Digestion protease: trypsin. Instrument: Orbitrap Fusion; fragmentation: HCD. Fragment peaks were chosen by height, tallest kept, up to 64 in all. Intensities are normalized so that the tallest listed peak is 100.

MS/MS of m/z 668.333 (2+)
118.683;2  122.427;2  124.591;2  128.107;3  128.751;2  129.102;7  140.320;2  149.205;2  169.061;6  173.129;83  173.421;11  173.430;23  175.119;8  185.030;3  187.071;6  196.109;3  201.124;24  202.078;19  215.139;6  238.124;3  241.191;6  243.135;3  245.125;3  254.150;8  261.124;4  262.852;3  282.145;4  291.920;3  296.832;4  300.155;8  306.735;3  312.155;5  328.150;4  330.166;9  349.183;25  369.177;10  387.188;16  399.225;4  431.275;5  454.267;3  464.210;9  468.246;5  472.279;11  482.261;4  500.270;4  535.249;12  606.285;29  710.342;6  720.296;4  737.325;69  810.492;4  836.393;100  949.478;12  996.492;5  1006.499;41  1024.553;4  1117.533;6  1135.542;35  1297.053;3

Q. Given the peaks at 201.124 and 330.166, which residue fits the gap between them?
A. With a residue mass of 129.043, glutamate (E) matches the gap of 129.042.

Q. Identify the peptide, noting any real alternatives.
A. SIEGIVMAADSSR, very high, 99%

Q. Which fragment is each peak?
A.
y(1)	175.119
y(3)	349.183
y(4)	464.210
y(5)	535.249
y(6)	606.285
y(7)	737.325
y(8)	836.393
y(9)	949.478
y(10)	1006.499
y(11)	1135.542
b(2)	201.124
b(3)	330.166
b(4)	387.188
b(5)	500.270
y(2)-NH3	245.125
y(7)-NH3	720.296
y(11)-H2O	1117.533
b(3)-H2O	312.155
b(4)-H2O	369.177
b(5)-H2O	482.261
a(2)	173.129
a(5)	472.279
EG-H2O internal	169.061
EG internal	187.071
IE-CO internal	215.139
IE internal	243.135
IEG-H2O internal	282.145
IEG internal	300.155
EGIV internal	399.225

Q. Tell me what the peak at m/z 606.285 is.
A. For m/z 606.285, the assignment is y(6): the last 6 residues (AADSSR), charge 1+.

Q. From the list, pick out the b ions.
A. b2, b3, b4 and b5.